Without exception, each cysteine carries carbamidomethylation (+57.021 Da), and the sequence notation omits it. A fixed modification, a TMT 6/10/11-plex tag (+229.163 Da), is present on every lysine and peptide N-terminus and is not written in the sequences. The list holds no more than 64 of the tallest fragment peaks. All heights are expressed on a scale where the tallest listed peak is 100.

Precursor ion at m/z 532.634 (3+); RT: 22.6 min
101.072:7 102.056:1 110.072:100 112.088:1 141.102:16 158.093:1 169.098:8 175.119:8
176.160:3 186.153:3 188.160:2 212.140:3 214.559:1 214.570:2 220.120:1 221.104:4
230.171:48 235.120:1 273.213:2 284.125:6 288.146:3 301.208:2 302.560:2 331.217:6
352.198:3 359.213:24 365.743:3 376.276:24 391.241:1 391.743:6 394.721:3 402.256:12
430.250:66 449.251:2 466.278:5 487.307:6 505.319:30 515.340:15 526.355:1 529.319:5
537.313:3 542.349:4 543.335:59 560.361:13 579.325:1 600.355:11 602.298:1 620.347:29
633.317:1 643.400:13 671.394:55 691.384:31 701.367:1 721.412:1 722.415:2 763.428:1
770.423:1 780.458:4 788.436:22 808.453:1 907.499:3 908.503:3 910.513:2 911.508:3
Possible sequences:
- EAIQHPADEK (prob. 0.99)
Matched intensity: 84%
Precursor neutral mass: 1594.880 Da
Order taken from the database: none
Matched peaks:
imm(Q)	101.072
imm(E)	102.056
imm(H)	110.072
int(PA-CO)	141.102
int(PA)	169.098
cleaved tag	230.171
int(HP)	235.120
int(PAD)	284.125
a1	331.217
b1	359.213
y1	376.276
y5(2+)	394.721
a2	402.256
b2	430.250
y2-H2O	487.307
y2	505.319
a3	515.340
b3	543.335
b9-NH3(2+)	602.298
y3	620.347
a4	643.400
b4	671.394
y4	691.384
y5-H2O	770.423
a5	780.458
y5	788.436
b5	808.453

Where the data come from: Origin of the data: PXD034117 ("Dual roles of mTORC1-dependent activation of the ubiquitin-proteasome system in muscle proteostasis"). The sample under study is from Mus musculus. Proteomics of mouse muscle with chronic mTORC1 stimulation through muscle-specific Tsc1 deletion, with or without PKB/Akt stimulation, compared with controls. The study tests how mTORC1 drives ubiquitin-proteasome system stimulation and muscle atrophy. Digest: trypsin. Instrument: Q Exactive HF.